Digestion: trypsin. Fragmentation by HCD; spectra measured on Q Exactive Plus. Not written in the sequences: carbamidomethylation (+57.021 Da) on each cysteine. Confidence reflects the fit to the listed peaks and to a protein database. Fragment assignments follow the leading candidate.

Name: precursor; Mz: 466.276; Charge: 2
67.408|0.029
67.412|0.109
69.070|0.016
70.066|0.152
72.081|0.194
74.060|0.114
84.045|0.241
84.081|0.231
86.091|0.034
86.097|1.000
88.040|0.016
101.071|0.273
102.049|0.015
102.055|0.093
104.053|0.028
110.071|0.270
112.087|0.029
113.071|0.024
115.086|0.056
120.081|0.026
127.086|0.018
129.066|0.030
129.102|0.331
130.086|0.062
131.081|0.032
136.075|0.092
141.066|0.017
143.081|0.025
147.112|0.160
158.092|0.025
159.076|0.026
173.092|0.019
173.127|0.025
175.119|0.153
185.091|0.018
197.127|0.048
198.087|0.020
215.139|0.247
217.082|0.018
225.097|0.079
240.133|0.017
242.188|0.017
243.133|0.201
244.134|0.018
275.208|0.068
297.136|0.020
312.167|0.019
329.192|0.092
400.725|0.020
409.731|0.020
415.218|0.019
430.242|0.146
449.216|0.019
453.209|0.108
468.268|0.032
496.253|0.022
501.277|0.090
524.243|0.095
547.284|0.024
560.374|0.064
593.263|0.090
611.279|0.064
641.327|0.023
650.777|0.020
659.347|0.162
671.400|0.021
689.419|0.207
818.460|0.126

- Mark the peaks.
  74.060 T immonium, 84.045 E-H2O immonium, 84.081 K-NH3 immonium, 86.097 L/I immonium, 102.055 E immonium, 129.102 y1-H2O, 130.086 y1-NH3, 147.112 y1, 215.139 a2, 243.133 b2, 275.208 y2, 400.725 y7-H2O²⁺, 409.731 y7²⁺, 415.218 int. ETAL, 560.374 y5, 671.400 y6-H2O, 689.419 y6, 818.460 y7

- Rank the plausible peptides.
  IEETALKK
Confidence in the match: 0.99

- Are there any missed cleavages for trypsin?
  It contains 1, located after K7.

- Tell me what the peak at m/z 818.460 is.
  m/z 818.460 is identified as y7, representing the last 7 residues (EETALKK), charge 1+.

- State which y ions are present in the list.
  y1, y2, y5, y6 and y7.